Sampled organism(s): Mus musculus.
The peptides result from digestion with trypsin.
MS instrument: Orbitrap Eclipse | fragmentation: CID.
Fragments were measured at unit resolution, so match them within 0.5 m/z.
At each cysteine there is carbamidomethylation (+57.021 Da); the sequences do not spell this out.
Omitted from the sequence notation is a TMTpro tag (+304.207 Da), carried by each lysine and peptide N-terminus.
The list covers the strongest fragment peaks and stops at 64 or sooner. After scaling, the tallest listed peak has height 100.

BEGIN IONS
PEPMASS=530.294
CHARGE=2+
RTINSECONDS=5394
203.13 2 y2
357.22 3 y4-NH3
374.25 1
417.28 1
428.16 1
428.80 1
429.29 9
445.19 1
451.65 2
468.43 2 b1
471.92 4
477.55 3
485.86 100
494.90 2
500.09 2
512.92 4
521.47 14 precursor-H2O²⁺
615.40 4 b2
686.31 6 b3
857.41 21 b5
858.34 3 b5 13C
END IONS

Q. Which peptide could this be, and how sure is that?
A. YFAGNLA (prob. 98%)